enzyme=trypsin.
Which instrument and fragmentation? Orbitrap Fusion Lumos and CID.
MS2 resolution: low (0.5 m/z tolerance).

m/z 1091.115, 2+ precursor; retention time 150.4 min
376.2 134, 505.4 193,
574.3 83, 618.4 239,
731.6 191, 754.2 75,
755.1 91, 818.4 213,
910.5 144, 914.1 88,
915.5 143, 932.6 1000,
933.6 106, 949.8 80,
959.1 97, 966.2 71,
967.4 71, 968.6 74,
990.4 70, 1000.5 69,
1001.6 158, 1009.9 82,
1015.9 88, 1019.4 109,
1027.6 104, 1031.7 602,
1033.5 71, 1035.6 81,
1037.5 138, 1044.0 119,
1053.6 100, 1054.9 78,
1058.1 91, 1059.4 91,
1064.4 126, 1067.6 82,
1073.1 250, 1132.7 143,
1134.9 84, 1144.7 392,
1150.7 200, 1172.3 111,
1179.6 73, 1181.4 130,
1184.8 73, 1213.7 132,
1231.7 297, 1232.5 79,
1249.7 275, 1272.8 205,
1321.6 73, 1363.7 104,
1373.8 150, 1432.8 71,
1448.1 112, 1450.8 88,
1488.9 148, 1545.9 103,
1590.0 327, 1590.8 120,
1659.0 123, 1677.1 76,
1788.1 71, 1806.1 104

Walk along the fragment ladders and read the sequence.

The precursor at m/z 1091.115, charge 2+, has a neutral mass of 2180.215 Da.

y ladder (C-terminus first), start = water + proton (19.018):
y1 376.2: +357.2 = K(+229.16)
y2 505.4: +129.2 = E
y3 618.4: +113.0 = L/I
y4 731.6: +113.2 = L/I
y5 818.4: +86.8 = S
y6 932.6: +114.2 = N
y7 1031.7: +99.1 = V
y8 1144.7: +113.0 = L/I
y9 1272.8: +128.1 = Q
y10 1373.8: +101.0 = T
y11 1488.9: +115.1 = D
y12 1590.0: +101.1 = T
Subtracting the last y ion from MH+: 591.2 = an unresolved gap

The b-ion series, read from the N-terminus, with a start of 1.007 (one proton):
b ion 1037.5: +1036.5 = an unresolved gap
b ion 1150.7: +113.2 = L/I
b ion 1249.7: +99.0 = V
b ion 1363.7: +114.0 = N
b ion 1450.8: +87.1 = S
b ion 1677.1: +226.3 = perhaps E + P, or L/I + L/I (order unknown)
b ion 1806.1: +129.0 = E
From the last b ion to the whole peptide (MH+ - H2O): 357.1 = K(+229.16)

From these steps alone: {591.2}TDTQLVNSLLEK(tmt). Leu and Ile weigh the same, so both are written L.

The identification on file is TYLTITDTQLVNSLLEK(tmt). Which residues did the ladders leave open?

591.2 Da is TYLTI, whose residues add up to 591.327.
Calculated mass 2180.214 Da; observed 2180.215 Da.

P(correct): 0.99
Explained peaks: 932.6 [y6], 1031.7 [y7], 1144.7 [y8], 1590.0 [y12], 1231.7 [b11-18], 1249.7 [b11], 618.4 [y3], 818.4 [y5], 1272.8 [y9], 1150.7 [b10], 505.4 [y2], 731.6 [y4], 1373.8 [y10], 1488.9 [y11], 915.5 [y6-17], 1132.7 [b10-18], 1037.5 [b9], 376.2 [y1], 1659.0 [b15-18], 1590.8 [y12 13C], 933.6 [y6 13C], 1806.1 [b16], 1363.7 [b12], 1545.9 [b14-18], 959.1 [y15^2], 1450.8 [b13], 1232.5 [b11-18 13C], 1677.1 [b15], 1788.1 [b16-18], 1432.8 [b13-18]